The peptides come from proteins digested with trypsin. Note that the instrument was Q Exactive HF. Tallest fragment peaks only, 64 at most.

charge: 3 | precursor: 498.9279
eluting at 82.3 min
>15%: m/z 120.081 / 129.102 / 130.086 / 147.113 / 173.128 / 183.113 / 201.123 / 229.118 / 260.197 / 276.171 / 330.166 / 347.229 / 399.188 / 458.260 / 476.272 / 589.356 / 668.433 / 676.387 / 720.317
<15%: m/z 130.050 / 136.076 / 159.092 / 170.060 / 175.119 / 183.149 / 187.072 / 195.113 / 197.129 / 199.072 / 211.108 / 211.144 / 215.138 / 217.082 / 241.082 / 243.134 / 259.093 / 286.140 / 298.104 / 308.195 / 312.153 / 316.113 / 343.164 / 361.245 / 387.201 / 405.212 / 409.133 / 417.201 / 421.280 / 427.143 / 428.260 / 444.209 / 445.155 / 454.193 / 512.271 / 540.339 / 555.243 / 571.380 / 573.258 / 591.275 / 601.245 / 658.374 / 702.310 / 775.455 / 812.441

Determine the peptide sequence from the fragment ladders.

At charge 3+, a precursor m/z of 498.9279 gives a neutral mass of 1493.762 Da.

y fragments, read from the C-terminus, starting with one water and one proton (19.018):
y1 147.113: +128.095 = K
y2 260.197: +113.084 = L/I
y3 347.229: +87.032 = S
y4 476.272: +129.043 = E
y5 589.356: +113.084 = L/I
y6 676.387: +87.031 = S
y7 775.455: +99.068 = V
Delta (MH+ - last y): 719.31 = a stretch that the mass alone does not identify

The b ladder begins at 1.007 (a proton) and is read from the N-terminus:
b2 276.171: +275.164 = possibly F + K (order not shown)
b3 405.212: +129.041 = E
b ion 591.275: +186.063 = possibly W, or A + D, or E + G (order not shown)
b ion 720.317: +129.042 = E

Combined: {275.164}E{186.063}EVSLESLK. These steps give only the mass of each gap. L = Leu or Ile.

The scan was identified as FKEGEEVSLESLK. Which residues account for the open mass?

275.164 Da is FK, whose residues add up to 275.163.
186.063 Da is GE, whose residues add up to 186.064.
Calculated mass 1493.761 Da; observed 1493.762 Da.

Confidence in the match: 99%
Fragment matches: 120.081 = Imm-F, 129.102 = y_1-18, 130.086 = y_1-17, 147.113 = y_1, 173.128 = int(SL-28), 183.113 = int(SL-18), 187.072 = int(EG), 199.072 = int(ES-18), 201.123 = int(SL), 211.108 = int(EV-18), 215.138 = int(LE-28), 217.082 = int(ES), 229.118 = int(EV), 241.082 = int(EE-18), 243.134 = int(LE), 259.093 = int(EE), 260.197 = y_2, 276.171 = b_2, 298.104 = int(EGE-18), 312.153 = int(SLE-18), 316.113 = int(EGE), 330.166 = int(SLE), 347.229 = y_3, 387.201 = b_3-18, 405.212 = b_3, 444.209 = int(KEGE), 445.155 = int(EGEE), 458.260 = y_4-18, 476.272 = y_4, 589.356 = y_5, 591.275 = b_5, 658.374 = y_6-18, 676.387 = y_6, 702.310 = b_6-18, 720.317 = b_6, 775.455 = y_7